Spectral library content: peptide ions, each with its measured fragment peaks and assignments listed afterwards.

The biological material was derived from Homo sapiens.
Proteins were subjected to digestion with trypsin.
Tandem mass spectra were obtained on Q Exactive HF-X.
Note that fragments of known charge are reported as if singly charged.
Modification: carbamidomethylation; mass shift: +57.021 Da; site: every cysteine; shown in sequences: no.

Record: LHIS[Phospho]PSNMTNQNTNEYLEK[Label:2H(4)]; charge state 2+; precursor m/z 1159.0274
```
204.086 ; intensité 4
223.157 ; intensité 3 "a2"
234.125 ; intensité 9
245.074 ; intensité 3
251.151 ; intensité 36 "b2"
258.094 ; intensité 3
262.170 ; intensité 5 "y2-H2O"
268.167 ; intensité 4
280.182 ; intensité 7 "y2"
364.233 ; intensité 17 "b3"
387.133 ; intensité 7
393.267 ; intensité 13 "y3"
433.256 ; intensité 24 "b4-H3PO4"
556.330 ; intensité 11 "y4"
559.310 ; intensité 3
578.343 ; intensité 4
644.927 ; intensité 4
697.310 ; intensité 4 "b6-H2O"
751.365 ; intensité 3
799.404 ; intensité 8 "y6"
829.360 ; intensité 5 "b7"
832.390 ; intensité 5 "b15-H3PO4 2+"
832.872 ; intensité 5
862.425 ; intensité 4 "b8-H3PO4"
870.463 ; intensité 6
900.463 ; intensité 4 "y7"
919.493 ; intensité 6
940.346 ; intensité 4
945.445 ; intensité 3
953.919 ; intensité 4
959.908 ; intensité 4
984.965 ; intensité 5 "y17-H3PO4 2+"
985.486 ; intensité 5
1017.517 ; intensité 5
1043.447 ; intensité 5 "b9-H2O"
1053.502 ; intensité 6 "y18-H3PO4 2+"
1059.445 ; intensité 4
1060.559 ; intensité 9
1077.529 ; intensité 5 "b10-H3PO4"
1102.503 ; intensité 7 "y18 2+"
1109.553 ; intensité 14
1126.554 ; intensité 4
1142.568 ; intensité 4 "y9"
1150.020 ; intensité 5 "p-H2O 2+"
1205.557 ; intensité 5 "b11-H3PO4"
1253.459 ; intensité 4
1256.605 ; intensité 6 "y10"
1304.555 ; intensité 4
1320.698 ; intensité 4
1339.659 ; intensité 5 "y11-H2O"
1357.655 ; intensité 10 "y11"
1488.701 ; intensité 7 "y12"
1602.722 ; intensité 5 "y13"
1761.737 ; intensité 8 "b15"
1770.795 ; intensité 5
1785.805 ; intensité 6
1786.821 ; intensité 28 "y15"
1855.822 ; intensité 9 "y16-H3PO4"
2201.050 ; intensité 38
2219.083 ; intensité 100
2316.073 ; intensité 35
```
Match confidence: almost certain, 99%

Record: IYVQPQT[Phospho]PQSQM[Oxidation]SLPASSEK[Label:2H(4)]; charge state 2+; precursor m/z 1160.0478
```
226.120 ; intensité 6
228.136 ; intensité 7
249.161 ; intensité 12 "a2"
277.156 ; intensité 33 "b2"
309.158 ; intensité 12
367.214 ; intensité 6 "y3"
376.226 ; intensité 10 "b3"
393.255 ; intensité 5
407.136 ; intensité 9 "int PQT[Phospho]"
454.248 ; intensité 10 "y4"
458.275 ; intensité 39
463.292 ; intensité 9
464.294 ; intensité 40
525.286 ; intensité 6 "y5"
604.327 ; intensité 5 "y6-H2O"
621.329 ; intensité 6
622.338 ; intensité 100 "y6"
622.452 ; intensité 5
632.248 ; intensité 6 "int PQT[Phospho]PQ"
723.414 ; intensité 6
812.441 ; intensité 7 "b7-H3PO4"
909.432 ; intensité 7
963.467 ; intensité 8
969.469 ; intensité 5
991.526 ; intensité 5
1004.398 ; intensité 5
1012.464 ; intensité 5
1022.430 ; intensité 5
1044.004 ; intensité 8
1053.004 ; intensité 30
1063.522 ; intensité 47
1072.522 ; intensité 8
1084.488 ; intensité 5
1089.510 ; intensité 5
1093.004 ; intensité 7
1096.516 ; intensité 11
1102.006 ; intensité 18
1111.000 ; intensité 17
1112.502 ; intensité 23
1142.497 ; intensité 9
1152.490 ; intensité 7
1184.580 ; intensité 14 "y11"
1345.708 ; intensité 18
1409.692 ; intensité 41 "y13"
1411.716 ; intensité 6
1492.732 ; intensité 28 "y14-H3PO4"
1561.691 ; intensité 5
1644.748 ; intensité 13
1662.728 ; intensité 15
1717.849 ; intensité 32 "y16-H3PO4"
1718.823 ; intensité 7
1742.710 ; intensité 7
1751.836 ; intensité 16
1754.823 ; intensité 10
1815.821 ; intensité 38 "y16"
1816.798 ; intensité 7
1828.866 ; intensité 8
2089.998 ; intensité 24
2106.012 ; intensité 89
2123.014 ; intensité 80
2141.019 ; intensité 11
2185.976 ; intensité 25
2203.994 ; intensité 60
2222.028 ; intensité 36
```
Match confidence: almost certain, 99%

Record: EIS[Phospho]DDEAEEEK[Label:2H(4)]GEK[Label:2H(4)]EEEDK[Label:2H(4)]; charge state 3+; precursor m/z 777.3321
```
215.139 ; intensité 19 "a2"
225.124 ; intensité 4 "b2-H2O"
243.133 ; intensité 2 "b2"
266.166 ; intensité 11 "y2"
300.084 ; intensité 3
337.188 ; intensité 12
363.167 ; intensité 5
409.173 ; intensité 11
411.190 ; intensité 3
413.238 ; intensité 3
506.187 ; intensité 8
524.194 ; intensité 17
635.223 ; intensité 3
653.236 ; intensité 5
679.829 ; intensité 5
680.315 ; intensité 3
724.275 ; intensité 3
726.667 ; intensité 3
726.992 ; intensité 3
785.421 ; intensité 3
855.441 ; intensité 3
971.475 ; intensité 16 "y8"
1017.494 ; intensité 5
1034.534 ; intensité 4
1103.597 ; intensité 12 "y9"
1182.546 ; intensité 8
1214.624 ; intensité 4 "y10-H2O"
1216.485 ; intensité 3
1232.638 ; intensité 9 "y10"
1343.672 ; intensité 7 "y11-H2O"
1361.680 ; intensité 9 "y11"
1437.660 ; intensité 7
1454.710 ; intensité 6
1472.719 ; intensité 9 "y12-H2O"
1489.720 ; intensité 21
1534.656 ; intensité 4
1561.762 ; intensité 43 "y13"
1672.796 ; intensité 22 "y14-H2O"
1675.830 ; intensité 4
1690.804 ; intensité 33 "y14"
1770.786 ; intensité 3
1787.816 ; intensité 11 "y15-H2O"
1805.832 ; intensité 45 "y15"
1902.841 ; intensité 4 "y16-H2O"
1920.857 ; intensité 14 "y16"
1935.912 ; intensité 3
1948.833 ; intensité 3
1971.859 ; intensité 18
1971.882 ; intensité 3
1989.879 ; intensité 52 "y17-H3PO4"
1999.869 ; intensité 3
2016.875 ; intensité 13
2063.861 ; intensité 5
2087.856 ; intensité 8 "y17"
2099.917 ; intensité 3
2116.927 ; intensité 4
2178.983 ; intensité 3
2195.994 ; intensité 34
2214.003 ; intensité 100
2216.046 ; intensité 22
2231.014 ; intensité 6
2294.010 ; intensité 3
2311.004 ; intensité 11
2314.042 ; intensité 19
```
Match confidence: almost certain, 99%

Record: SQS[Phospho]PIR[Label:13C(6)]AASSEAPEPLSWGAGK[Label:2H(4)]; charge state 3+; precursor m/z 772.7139
```
211.144 ; intensité 2 "int PI"
216.098 ; intensité 9 "b2"
217.082 ; intensité 3 "int SE"
227.103 ; intensité 19 "int PE"
268.094 ; intensité 2
285.119 ; intensité 3 "b3-H3PO4"
288.119 ; intensité 2 "int SEA"
298.177 ; intensité 3 "int PLS"
336.219 ; intensité 5 "y4"
383.098 ; intensité 2 "b3"
435.227 ; intensité 2
514.280 ; intensité 2 "y10-H2O 2+"
518.242 ; intensité 2
522.300 ; intensité 7 "y5"
527.245 ; intensité 2 "b10-H2O 2+"
551.781 ; intensité 4 "b11-H3PO4 2+"
587.305 ; intensité 3 "b12-H3PO4 2+"
609.330 ; intensité 14 "y6"
636.294 ; intensité 3 "b12 2+"
665.323 ; intensité 2
692.340 ; intensité 2
722.420 ; intensité 4 "y7"
729.400 ; intensité 3
755.345 ; intensité 4
766.426 ; intensité 2
799.452 ; intensité 2 "b8-H3PO4"
800.443 ; intensité 3
801.446 ; intensité 3
818.463 ; intensité 8
819.467 ; intensité 100 "y8"
826.397 ; intensité 3 "b7"
838.407 ; intensité 3
889.485 ; intensité 6
897.427 ; intensité 7 "b8"
928.563 ; intensité 7
929.050 ; intensité 4
930.505 ; intensité 4 "y9-H2O"
948.511 ; intensité 8 "y9"
958.502 ; intensité 3
966.451 ; intensité 2 "b9-H2O"
967.481 ; intensité 2
973.524 ; intensité 2 "b10-H3PO4"
984.464 ; intensité 4 "b9"
985.456 ; intensité 3
1045.563 ; intensité 94 "y10"
1053.476 ; intensité 3 "b10-H2O"
1056.493 ; intensité 2
1074.550 ; intensité 2
1102.560 ; intensité 14 "b11-H3PO4"
1116.598 ; intensité 13 "y11"
1145.603 ; intensité 5
1155.581 ; intensité 4
1173.595 ; intensité 28 "b12-H3PO4"
1182.525 ; intensité 10 "b11-H2O"
1200.537 ; intensité 16 "b11"
1243.576 ; intensité 5 "a12"
1253.567 ; intensité 2 "b12-H2O"
1271.574 ; intensité 27 "b12"
1399.697 ; intensité 4 "b14-H3PO4"
1446.706 ; intensité 3
1497.662 ; intensité 2 "b14"
1935.041 ; intensité 4
1959.086 ; intensité 4
2003.050 ; intensité 4 "y20-H3PO4"
```
Match confidence: almost certain, 99%